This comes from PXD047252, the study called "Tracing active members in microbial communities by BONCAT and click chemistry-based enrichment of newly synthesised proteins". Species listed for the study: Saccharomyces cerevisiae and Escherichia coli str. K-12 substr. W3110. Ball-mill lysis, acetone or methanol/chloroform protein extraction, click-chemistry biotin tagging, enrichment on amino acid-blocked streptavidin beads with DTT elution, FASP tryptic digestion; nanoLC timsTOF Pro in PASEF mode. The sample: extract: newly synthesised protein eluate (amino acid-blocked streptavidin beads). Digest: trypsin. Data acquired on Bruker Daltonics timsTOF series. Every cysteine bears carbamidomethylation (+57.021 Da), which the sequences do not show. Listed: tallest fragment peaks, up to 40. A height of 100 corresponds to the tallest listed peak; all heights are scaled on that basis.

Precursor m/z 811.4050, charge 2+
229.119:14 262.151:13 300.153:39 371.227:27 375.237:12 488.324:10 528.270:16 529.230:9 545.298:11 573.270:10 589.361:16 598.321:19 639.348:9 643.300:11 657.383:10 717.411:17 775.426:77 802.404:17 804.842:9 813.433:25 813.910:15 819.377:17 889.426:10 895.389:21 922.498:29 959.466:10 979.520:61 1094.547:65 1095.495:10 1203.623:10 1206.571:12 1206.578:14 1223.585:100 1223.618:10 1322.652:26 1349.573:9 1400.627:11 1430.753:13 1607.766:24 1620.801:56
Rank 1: LDAVEDGFGETLLSR - 99%
PTMs: none
Elemental formula: C70H112N18O26
Mass error: -2.5 ppm
Intensity explained: 58%
Cleavages seen: 11 of 14
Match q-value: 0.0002
Neutral mass: 1620.795 Da
Residues whose order the peaks leave open: L1-D2, G9-E10, S14-R15
Peak annotations:
229.119 14 b2
262.151 13 y2
300.153 39 b3
371.227 27 none
375.237 12 y3
488.324 10 y4
528.270 16 b5
529.230 9 none
545.298 11 none
573.270 10 none
589.361 16 y5
598.321 19 none
639.348 9 none
643.300 11 b6
657.383 10 none
717.411 17 none
775.426 77 y7
802.404 17 precursor-H2O^2
804.842 9 none
813.433 25 none
813.910 15 none
819.377 17 none
889.426 10 none
895.389 21 none
922.498 29 y8
959.466 10 none
979.520 61 y9
1094.547 65 y10
1095.495 10 none
1203.623 10 none
1206.571 12 y11-NH3
1206.578 14 none
1223.585 100 y11
1223.618 10 none
1322.652 26 y12
1349.573 9 none
1400.627 11 none
1430.753 13 none
1607.766 24 none
1620.801 56 none